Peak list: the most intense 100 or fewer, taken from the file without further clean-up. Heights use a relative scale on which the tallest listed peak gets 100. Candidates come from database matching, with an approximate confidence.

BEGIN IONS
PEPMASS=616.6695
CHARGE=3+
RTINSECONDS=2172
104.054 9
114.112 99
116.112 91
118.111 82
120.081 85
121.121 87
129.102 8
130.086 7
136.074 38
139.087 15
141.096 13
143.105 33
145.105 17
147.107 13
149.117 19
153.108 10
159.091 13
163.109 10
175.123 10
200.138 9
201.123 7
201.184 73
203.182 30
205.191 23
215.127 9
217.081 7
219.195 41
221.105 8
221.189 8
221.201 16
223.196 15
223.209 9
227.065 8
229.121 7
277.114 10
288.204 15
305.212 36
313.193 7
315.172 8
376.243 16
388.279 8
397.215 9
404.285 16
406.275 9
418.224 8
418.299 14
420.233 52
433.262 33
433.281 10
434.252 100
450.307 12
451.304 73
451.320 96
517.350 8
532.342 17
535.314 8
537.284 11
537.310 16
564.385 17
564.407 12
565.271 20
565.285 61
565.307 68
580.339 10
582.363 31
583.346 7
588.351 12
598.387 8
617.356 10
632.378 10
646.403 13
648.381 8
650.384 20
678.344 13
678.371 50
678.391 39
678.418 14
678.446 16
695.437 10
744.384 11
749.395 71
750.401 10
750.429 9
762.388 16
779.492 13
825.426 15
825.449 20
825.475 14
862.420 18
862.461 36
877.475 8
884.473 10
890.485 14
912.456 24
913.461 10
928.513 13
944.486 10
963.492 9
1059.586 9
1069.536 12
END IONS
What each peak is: 451.320 [y1], 564.407 [y2], 678.446 [y3], 779.492 [y4], 434.252 [b1], 565.285 [b2], 678.371 [b3], 825.449 [b4], 1069.536 [b6], 877.475 [y5-NH3], 537.310 [a2], 650.384 [a3], 104.054 [immonium M], 305.212 [tag ion], 114.112 [reporter ion], 116.112 [reporter ion], 118.111 [reporter ion], 121.121 [reporter ion]
Sequence: (itraq8)-EMIFEDTNLK(itraq8)
Match confidence: 0.99
Also possible: none in contention
Modifications: an iTRAQ 8-plex tag on the N-terminus and an iTRAQ 8-plex tag on K10; Calculated monoisotopic mass: 1846.9960 Da; Explained intensity: 36%; Backbone bonds with an ion: 8 of 9; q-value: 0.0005; Source protein: Tyrosine-protein phosphatase non-receptor type (PTPN1, A0ABI7ZI89); Order not fixed by the main ion series: E5-D6

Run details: The sample under study is from Felis catus. Sample details: time: 7 days post-infection. enzyme=trypsin. The experiment used TripleTOF 5600 as its mass spectrometer.